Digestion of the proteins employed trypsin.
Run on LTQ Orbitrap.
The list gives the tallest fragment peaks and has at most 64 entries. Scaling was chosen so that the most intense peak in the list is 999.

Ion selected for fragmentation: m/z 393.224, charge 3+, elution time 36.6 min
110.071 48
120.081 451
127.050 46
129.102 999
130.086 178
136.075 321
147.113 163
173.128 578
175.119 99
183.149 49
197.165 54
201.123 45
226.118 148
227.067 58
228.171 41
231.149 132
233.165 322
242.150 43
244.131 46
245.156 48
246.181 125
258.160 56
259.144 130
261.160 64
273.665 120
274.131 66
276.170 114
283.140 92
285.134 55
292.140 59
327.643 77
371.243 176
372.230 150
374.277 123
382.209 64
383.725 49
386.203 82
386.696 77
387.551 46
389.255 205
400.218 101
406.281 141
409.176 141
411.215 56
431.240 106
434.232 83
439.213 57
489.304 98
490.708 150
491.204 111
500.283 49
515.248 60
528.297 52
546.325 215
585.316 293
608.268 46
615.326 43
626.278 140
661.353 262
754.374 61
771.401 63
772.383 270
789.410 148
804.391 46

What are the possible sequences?
1) KFLQDGDKVK 0.99

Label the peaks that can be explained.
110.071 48 ?
120.081 451 imm(F)
127.050 46 ?
129.102 999 y1-H2O
130.086 178 y1-NH3
136.075 321 ?
147.113 163 y1
173.128 578 ?
175.119 99 ?
183.149 49 ?
197.165 54 ?
201.123 45 ?
226.118 148 ?
227.067 58 ?
228.171 41 y2-H2O
231.149 132 ?
233.165 322 internal FL-CO
242.150 43 internal LQ
244.131 46 internal DK
245.156 48 y4²⁺
246.181 125 y2
258.160 56 b2-H2O
259.144 130 b2-NH3
261.160 64 internal FL
273.665 120 y5²⁺
274.131 66 ?
276.170 114 b2
283.140 92 ?
285.134 55 ?
292.140 59 ?
327.643 77 ?
371.243 176 b3-H2O
372.230 150 b3-NH3
374.277 123 y3
382.209 64 ?
383.725 49 ?
386.203 82 y7-H2O²⁺
386.696 77 y7-NH3²⁺
387.551 46 p-NH3³⁺
389.255 205 b3
400.218 101 internal GDKV
406.281 141 ?
409.176 141 ?
411.215 56 ?
431.240 106 ?
434.232 83 ?
439.213 57 ?
489.304 98 y4
490.708 150 ?
491.204 111 ?
500.283 49 b4-NH3
515.248 60 ?
528.297 52 ?
546.325 215 y5
585.316 293 ?
608.268 46 ?
615.326 43 ?
626.278 140 ?
661.353 262 y6
754.374 61 ?
771.401 63 y7-H2O
772.383 270 y7-NH3
789.410 148 y7
804.391 46 b7